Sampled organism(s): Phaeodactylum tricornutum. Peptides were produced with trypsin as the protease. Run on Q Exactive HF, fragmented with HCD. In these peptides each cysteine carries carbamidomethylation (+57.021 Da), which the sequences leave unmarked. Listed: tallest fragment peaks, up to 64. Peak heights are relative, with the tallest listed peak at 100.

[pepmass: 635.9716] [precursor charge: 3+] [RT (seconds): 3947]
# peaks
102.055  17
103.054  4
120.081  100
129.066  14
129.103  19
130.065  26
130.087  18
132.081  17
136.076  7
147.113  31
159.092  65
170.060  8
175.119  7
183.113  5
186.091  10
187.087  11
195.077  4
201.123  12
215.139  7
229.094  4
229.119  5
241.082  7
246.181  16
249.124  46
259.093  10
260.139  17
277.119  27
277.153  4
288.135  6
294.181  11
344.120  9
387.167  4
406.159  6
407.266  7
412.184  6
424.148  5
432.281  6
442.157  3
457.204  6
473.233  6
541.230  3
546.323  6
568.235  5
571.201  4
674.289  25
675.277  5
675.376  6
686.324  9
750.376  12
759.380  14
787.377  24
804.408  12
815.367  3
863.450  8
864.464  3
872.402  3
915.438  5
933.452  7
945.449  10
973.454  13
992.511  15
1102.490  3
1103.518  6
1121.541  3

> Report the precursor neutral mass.
Evaluating 3 × (m/z − 1.00728) gives 1904.893 Da.

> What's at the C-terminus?
K (lysine).

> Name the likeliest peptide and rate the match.
TWDRDLWEEENSVVK
P(correct): 0.99

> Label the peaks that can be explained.
y1+ at 147.11, y2+ at 246.18, y4+ at 432.28, y5+ at 546.32, y7+ at 804.41, y8+ at 933.45, b2+ at 288.14, b5+ at 674.29, b6+ at 787.38, b7+ at 973.45, b8+ at 1102.49, y1-H2O+ at 129.10, y1-NH3+ at 130.09, y8-H2O+ at 915.44, a2+ at 260.14, a6+ at 759.38, Imm-E at 102.06, Imm-W at 159.09
Further peaks fit a co-eluting peptide: FEELNNDLFK, charge 2, m/z 634.81; its peaks: b2+ at 277.12, y2+ at 294.18, b3+ at 406.16, y3+ at 407.27, y6+ at 750.38, y8+ at 992.51, y9+ at 1121.54